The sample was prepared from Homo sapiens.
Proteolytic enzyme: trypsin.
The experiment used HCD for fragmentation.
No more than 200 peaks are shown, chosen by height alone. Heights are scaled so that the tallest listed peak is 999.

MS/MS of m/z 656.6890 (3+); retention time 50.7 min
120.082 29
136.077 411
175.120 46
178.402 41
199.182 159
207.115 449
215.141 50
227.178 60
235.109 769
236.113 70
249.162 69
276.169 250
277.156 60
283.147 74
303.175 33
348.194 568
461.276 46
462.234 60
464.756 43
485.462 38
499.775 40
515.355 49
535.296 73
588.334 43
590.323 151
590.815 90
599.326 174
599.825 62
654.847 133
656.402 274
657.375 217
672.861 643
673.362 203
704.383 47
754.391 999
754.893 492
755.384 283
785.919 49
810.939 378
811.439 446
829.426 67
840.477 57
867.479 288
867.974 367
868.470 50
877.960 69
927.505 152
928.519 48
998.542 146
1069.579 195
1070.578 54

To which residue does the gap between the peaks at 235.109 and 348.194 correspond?
Observed 113.085, residue mass 113.084, matched to leucine or isoleucine (L/I).

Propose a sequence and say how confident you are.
{"AYLIYFQAASHLKGETR": 0.99}

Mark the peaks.
754.391 y13++, 235.109 b2+, 672.861 y12++, 348.194 b3+, 754.893 y13++ isotope, 207.115 a2+, 811.439 y14++ isotope, 136.077 imm(Y), 810.939 y14++, 867.974 y15++ isotope, 867.479 y15++, 276.169 y2+, 673.362 y12++ isotope, 1069.579 y10+, 599.326 y11++, 199.182 int. LI-CO, 927.505 y8+, 590.323 y5+, 998.542 y9+, 590.815 y11-NH3++, 535.296 y10++, 236.113 b2+ isotope, 249.162 int. YL-CO, 599.825 y11++ isotope, 227.178 int. LI, 462.234 y4+, 277.156 int. YL, 840.477 y7+, 1070.578 y10+ isotope, 868.470 y15++ 2nd isotope, 175.120 y1+, 461.276 b4+, 499.775 y9++, 120.082 imm(F)